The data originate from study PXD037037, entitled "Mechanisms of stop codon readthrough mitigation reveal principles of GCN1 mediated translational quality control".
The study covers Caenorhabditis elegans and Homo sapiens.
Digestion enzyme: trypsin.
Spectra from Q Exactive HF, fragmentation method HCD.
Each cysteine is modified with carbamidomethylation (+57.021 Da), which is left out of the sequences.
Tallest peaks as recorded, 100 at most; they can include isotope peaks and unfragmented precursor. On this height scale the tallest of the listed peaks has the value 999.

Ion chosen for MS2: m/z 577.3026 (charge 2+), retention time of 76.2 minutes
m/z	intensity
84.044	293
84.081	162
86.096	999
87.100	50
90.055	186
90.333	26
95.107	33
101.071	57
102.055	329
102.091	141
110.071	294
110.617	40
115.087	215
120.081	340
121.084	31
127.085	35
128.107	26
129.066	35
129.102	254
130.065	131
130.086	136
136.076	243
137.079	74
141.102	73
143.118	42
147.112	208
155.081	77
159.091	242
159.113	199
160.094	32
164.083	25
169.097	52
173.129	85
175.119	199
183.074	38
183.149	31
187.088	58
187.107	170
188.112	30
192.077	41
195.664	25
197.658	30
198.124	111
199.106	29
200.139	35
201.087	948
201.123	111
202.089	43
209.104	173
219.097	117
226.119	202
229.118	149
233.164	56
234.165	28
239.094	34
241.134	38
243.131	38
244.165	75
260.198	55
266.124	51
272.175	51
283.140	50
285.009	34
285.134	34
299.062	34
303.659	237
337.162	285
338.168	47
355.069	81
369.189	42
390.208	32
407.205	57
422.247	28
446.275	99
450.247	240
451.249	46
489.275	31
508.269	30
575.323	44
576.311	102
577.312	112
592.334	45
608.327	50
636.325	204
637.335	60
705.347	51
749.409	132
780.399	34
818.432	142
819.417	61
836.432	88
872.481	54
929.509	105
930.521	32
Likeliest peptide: AHQLWLSVEA
Assignment confidence: 0.99
Chemical formula: C53H80N14O15
Theoretical neutral mass: 1152.5928 Da
Cleavages seen: 8 of 9
Protein match: MICOS complex subunit MIC60 (IMMT, Q16891)
Taxon: Homo sapiens
Residues the ladder does not order: A1-H2
Annotation: 86.10 = immonium L/I | 201.09 = y2-H2O | 102.06 = immonium E | 110.07 = immonium H | 84.04 = immonium E-H2O | 337.16 = b3 | 159.09 = immonium W | 450.25 = b4 | 636.33 = b5 | 159.11 = SV-CO internal | 90.06 = y1 | 209.10 = b2 | 187.11 = SV internal | 229.12 = VE internal | 818.43 = b7-H2O | 749.41 = b6 | 219.10 = y2 | 201.12 = LS internal | 836.43 = b7 | 173.13 = LS-CO internal | 819.42 = b7-NH3 | 101.07 = immonium Q | 169.10 = SV-H2O internal | 266.12 = HQ internal | 608.33 = a5 | 87.10 = immonium L/I isotope | 338.17 = b3 isotope | 451.25 = b4 isotope | 202.09 = y2-H2O isotope | 160.09 = immonium W isotope | 188.11 = SV internal isotope | 422.25 = a4